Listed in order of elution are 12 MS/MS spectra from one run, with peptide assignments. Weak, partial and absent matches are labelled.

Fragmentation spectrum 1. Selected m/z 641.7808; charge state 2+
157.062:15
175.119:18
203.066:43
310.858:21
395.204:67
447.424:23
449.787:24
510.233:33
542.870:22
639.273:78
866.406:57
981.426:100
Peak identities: 981.426 y8+; 639.273 y5+; 395.204 y3+; 866.406 y7+; 203.066 b2+; 510.233 y4+; 175.119 y1+
Proposed sequence: SDVDNLEDGYR
Certainty: 99%
Could also be: nothing close
Backbone bonds with an ion: 7 of 10

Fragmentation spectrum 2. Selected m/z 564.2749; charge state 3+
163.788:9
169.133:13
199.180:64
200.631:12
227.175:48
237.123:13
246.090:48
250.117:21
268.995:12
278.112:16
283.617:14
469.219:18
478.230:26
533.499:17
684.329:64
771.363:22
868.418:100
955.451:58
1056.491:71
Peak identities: 868.418 y8+; 1056.491 y10+; 684.329 y6+; 199.180 a2+; 955.451 y9+; 227.175 b2+; 246.090 internal MN; 478.230 y9++; 771.363 y7+; 250.117 internal NY-CO; 469.219 y9-H2O++; 278.112 internal NY
Proposed sequence: ILMNYTSPSPHDSTK
Certainty: 90%
Could also be: nothing close
Backbone bonds with an ion: 6 of 14

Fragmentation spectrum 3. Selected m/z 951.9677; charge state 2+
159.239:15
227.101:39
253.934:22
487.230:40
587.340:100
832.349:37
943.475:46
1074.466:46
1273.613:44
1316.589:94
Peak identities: 587.340 y5+; 1316.589 b11+; 1074.466 b9+; 487.230 b4+; 227.101 internal EP; 832.349 b7+
Proposed sequence: RSQDESELELEPELTK
Certainty: 90%
Could also be: nothing close
Backbone bonds with an ion: 4 of 15

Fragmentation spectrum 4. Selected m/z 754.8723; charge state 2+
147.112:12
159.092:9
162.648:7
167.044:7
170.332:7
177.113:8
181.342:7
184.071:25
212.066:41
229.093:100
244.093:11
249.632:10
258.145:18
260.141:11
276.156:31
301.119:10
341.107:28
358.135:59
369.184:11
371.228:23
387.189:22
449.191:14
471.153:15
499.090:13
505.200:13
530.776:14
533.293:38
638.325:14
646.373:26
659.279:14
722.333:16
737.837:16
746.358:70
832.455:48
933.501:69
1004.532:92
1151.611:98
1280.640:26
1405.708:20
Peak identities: 229.093 b2+; 1151.611 y9+; 1004.532 y8+; 746.358 precursor-NH3++; 933.501 y7+; 358.135 b3+; 832.455 y6+; 212.066 b2-NH3+; 533.293 y4+; 276.156 y2+; 341.107 b3-NH3+; 646.373 y5+; 1280.640 y10+; 371.228 internal LKE; 387.189 y3-H2O+; 258.145 y2-H2O+; 659.279 b6-H2O+; 505.200 b4+; 147.112 y1+; 244.093 internal NE; 159.092 imm. W
Proposed sequence: NNEFATWLKEEK
Certainty: 99%
Could also be: nothing close
Backbone bonds with an ion: 9 of 11

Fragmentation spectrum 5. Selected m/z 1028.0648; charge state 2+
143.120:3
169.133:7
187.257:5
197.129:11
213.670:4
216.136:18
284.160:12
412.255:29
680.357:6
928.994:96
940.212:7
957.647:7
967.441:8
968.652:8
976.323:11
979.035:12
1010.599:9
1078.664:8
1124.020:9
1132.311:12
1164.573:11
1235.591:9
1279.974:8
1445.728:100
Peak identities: 1445.728 y13+; 928.994 y17++; 412.255 internal PVSK; 216.136 internal SK; 284.160 internal PVS; 1164.573 y10+; 197.129 internal VP; 1235.591 y11+; 169.133 internal VP-CO
Proposed sequence: VVPVSKPLANFIGENEVSR
Certainty: 60%
Could also be: nothing close

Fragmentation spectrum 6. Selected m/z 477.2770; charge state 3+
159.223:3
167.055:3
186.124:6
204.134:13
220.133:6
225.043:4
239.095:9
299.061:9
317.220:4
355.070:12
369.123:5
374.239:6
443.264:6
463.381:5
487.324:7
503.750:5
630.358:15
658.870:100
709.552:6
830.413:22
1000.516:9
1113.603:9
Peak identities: 658.870 y13++; 630.358 y12++; 204.134 y2+; 1113.603 b11+; 487.324 y5+; 186.124 y2-H2O+; 374.239 y4+; 317.220 y3+
Proposed sequence: IGGFRLPSDLGLGK
Certainty: 90%
Could also be: nothing close
Backbone bonds with an ion: 6 of 13

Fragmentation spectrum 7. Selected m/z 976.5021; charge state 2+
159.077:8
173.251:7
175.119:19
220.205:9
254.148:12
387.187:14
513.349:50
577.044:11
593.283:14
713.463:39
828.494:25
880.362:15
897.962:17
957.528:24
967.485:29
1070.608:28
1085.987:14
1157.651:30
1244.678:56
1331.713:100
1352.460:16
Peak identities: 1331.713 y12+; 1244.678 y11+; 513.349 y4+; 713.463 y6+; 1157.651 y10+; 967.485 precursor-H2O++; 1070.608 y9+; 828.494 y7+; 957.528 y8+; 175.119 y1+; 387.187 b4+; 254.148 b3-H2O+; 159.077 b2+
Proposed sequence: GTLDSFSSSLEDSLPIKR
Certainty: 99%
Could also be: nothing close
Backbone bonds with an ion: 11 of 17

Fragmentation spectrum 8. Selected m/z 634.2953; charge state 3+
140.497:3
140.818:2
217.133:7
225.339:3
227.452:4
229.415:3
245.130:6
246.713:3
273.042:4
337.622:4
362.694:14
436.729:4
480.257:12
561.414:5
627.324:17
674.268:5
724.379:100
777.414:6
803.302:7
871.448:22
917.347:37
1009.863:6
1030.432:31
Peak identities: 724.379 y6+; 917.347 b8+; 1030.432 b9+; 871.448 y7+; 627.324 y5+; 362.694 y6++; 480.257 y4+; 803.302 b7+; 217.133 internal FP-CO; 245.130 internal FP; 674.268 b6+
Proposed sequence: KEADDDENIFPFFSAR
Certainty: 90%
Could also be: nothing close
Backbone bonds with an ion: 7 of 15

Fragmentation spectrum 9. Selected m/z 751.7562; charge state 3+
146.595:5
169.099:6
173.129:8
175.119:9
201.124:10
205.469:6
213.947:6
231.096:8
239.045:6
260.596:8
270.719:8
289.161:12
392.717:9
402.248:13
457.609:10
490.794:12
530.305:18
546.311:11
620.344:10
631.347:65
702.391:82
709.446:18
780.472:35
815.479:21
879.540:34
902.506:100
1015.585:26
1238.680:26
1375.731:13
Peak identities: 902.506 y8+; 702.391 y6+; 631.347 y5+; 780.472 b8+; 879.540 b9+; 1015.585 y9+; 1238.680 b12+; 815.479 y7+; 530.305 y4+; 709.446 b7+; 402.248 y3+; 289.161 y2+; 490.794 b10++; 546.311 b11-H2O++; 201.124 internal LS; 175.119 y1+; 231.096 internal TE; 173.129 internal LS-CO; 169.099 internal AP
Proposed sequence: IRAPLSAAVTEEISLATQLNR
Certainty: 99%
Could also be: nothing close
Backbone bonds with an ion: 13 of 20

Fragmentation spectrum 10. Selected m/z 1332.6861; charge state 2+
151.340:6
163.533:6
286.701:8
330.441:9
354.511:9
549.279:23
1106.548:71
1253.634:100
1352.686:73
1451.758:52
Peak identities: 1253.634 y11+; 1352.686 y12+; 1106.548 y10+; 1451.758 y13+; 549.279 y5+
Proposed sequence: LLSEAAENGSQLVVFPEAFIGGYPR
Certainty: 60%
Could also be: nothing close

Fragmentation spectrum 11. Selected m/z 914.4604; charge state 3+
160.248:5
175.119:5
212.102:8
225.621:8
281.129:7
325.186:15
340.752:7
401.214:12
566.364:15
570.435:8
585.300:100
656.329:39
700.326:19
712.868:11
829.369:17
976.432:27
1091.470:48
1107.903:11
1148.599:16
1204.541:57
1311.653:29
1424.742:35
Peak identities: 585.300 y5+; 1204.541 y10+; 1091.470 y9+; 656.329 b12++; 1424.742 b13+; 1311.653 b12+; 976.432 y8+; 700.326 y6+; 829.369 y7+; 325.186 internal LPN; 566.364 b5+; 401.214 y3+; 712.868 b13++; 212.102 internal PN; 175.119 y1+
Proposed sequence: KLPNLPGEFDEALLLDFEDPSPER
Certainty: 90%
Could also be: nothing close
Backbone bonds with an ion: 11 of 23

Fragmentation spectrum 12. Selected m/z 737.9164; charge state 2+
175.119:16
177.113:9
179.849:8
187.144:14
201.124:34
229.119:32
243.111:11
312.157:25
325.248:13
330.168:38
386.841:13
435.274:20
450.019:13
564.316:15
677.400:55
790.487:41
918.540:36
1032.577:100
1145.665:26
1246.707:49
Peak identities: 1032.577 y8+; 677.400 y5+; 1246.707 y10+; 790.487 y6+; 330.168 b3+; 918.540 y7+; 201.124 a2+; 229.119 b2+; 1145.665 y9+; 312.157 b3-H2O+; 435.274 y3+; 175.119 y1+; 564.316 y4+; 243.111 internal NQ
Proposed sequence: VETLNQILEFLR
Certainty: 99%
Could also be: nothing close
Backbone bonds with an ion: 9 of 11

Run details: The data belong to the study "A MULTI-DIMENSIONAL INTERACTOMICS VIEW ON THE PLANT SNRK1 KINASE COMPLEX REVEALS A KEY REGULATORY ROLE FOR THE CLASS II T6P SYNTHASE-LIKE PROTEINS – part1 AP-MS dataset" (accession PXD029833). The sample is from Arabidopsis thaliana. The study maps the protein interaction landscape of the plant SnRK1 kinase complex in Arabidopsis. This part holds affinity purification–mass spectrometry runs of GSrhino-tagged SnRK1 subunits and interactors, expressed in cell cultures or seedlings, with some experiments using DSP cross-linking or digitonin. Proteins were digested with trypsin.